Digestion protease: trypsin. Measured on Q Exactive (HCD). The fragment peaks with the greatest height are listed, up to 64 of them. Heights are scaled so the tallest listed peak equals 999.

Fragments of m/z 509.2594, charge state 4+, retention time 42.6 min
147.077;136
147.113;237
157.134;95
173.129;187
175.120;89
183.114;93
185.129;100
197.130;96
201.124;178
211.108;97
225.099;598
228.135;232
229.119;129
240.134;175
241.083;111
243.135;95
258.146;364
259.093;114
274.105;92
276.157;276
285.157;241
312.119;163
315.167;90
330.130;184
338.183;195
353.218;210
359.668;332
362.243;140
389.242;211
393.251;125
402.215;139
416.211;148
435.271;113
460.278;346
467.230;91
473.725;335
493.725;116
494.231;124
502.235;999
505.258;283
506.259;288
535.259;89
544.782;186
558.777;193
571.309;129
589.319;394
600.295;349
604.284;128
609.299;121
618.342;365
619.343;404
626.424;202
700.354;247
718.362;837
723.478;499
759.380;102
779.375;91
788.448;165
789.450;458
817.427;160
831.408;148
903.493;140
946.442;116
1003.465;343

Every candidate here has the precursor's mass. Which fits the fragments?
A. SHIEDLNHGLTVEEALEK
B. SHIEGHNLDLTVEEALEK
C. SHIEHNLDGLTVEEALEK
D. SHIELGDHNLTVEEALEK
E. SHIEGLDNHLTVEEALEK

C

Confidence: firm
Interpreted peaks: y1 (147.113), AL-CO internal (157.134), TV-CO internal (173.129), TV-H2O internal (183.114), AL internal (185.129), TV internal (201.124), b2 (225.099), NL internal (228.135), LD internal (229.119), EE-H2O internal (241.083), IE internal (243.135), y2-H2O (258.146), EE internal (259.093), y2 (276.157), EEA-H2O internal (312.119), EEA internal (330.130), b3 (338.183), b6++ (359.668), y3 (389.242), b7++ (416.211), y4 (460.278), b4 (467.230), b8++ (473.725), b9-NH3++ (493.725), b9++ (502.235), b10++ (558.777), y5-H2O (571.309), y5 (589.319), b11-H2O++ (600.295), b5 (604.284), b11++ (609.299), y6-H2O (700.354), y6 (718.362), b14-NH3++ (779.375), y7 (817.427), b7 (831.408), b8 (946.442), b9 (1003.465)